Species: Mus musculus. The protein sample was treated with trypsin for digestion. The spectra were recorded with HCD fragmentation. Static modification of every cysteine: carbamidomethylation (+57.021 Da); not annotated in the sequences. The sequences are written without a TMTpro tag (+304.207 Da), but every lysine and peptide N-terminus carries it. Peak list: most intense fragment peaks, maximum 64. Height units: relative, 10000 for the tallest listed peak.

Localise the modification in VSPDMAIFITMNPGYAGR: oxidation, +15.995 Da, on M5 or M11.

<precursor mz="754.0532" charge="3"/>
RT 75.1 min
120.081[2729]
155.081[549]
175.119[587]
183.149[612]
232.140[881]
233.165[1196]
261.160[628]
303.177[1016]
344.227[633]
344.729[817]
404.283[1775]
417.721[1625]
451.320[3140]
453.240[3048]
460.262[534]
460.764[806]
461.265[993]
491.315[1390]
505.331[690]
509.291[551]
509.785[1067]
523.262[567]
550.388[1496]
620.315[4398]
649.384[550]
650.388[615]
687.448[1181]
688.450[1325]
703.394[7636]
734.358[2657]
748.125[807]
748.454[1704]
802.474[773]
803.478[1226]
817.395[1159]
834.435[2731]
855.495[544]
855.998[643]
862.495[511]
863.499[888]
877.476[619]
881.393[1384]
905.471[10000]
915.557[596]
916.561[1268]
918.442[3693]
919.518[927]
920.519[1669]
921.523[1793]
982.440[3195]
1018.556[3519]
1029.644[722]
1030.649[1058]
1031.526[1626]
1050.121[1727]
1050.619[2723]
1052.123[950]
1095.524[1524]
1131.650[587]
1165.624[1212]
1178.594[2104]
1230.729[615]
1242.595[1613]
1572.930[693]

Checked against b6+ at 905.471, y9+ at 982.440 and b7+ at 1018.556: M11 fits, no fit for M5. The site is M11, and the peptide is written VSPDMAIFITM[+15.9949]NPGYAGR.

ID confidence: firm, 99%
Peak labels: 905.471 = b6+ | 703.394 = b4+ | 620.315 = y6+ | 918.442 = y9-CH4SO+ | 1018.556 = b7+ | 982.440 = y9+ | 834.435 = b5+ | 120.081 = immonium F | 734.358 = y7+ | 1178.594 = y11-CH4SO+ | 404.283 = b1+ | 1031.526 = y10-CH4SO+ | 1242.595 = y11+ | 1095.524 = y10+ | 491.315 = b2+ | 881.393 = y8+ | 1165.624 = b8+ | 233.165 = internal IF-CO | 817.395 = y8-CH4SO+ | 303.177 = y3+ | 232.140 = y2+ | 261.160 = internal IF | 877.476 = a6+ | 175.119 = y1+ | 523.262 = y5+ | 155.081 = internal PG
Likely interfering peptide: TVSGVNGPLVILDHVK (3+), giving 451.320 = y1+ | 505.331 = b2+ | 550.388 = y2+ | 649.384 = b4+ | 687.448 = y3+ | 748.454 = b5+ | 802.474 = y4+ | 862.495 = b6+ | 915.557 = y5+ | 919.518 = b7+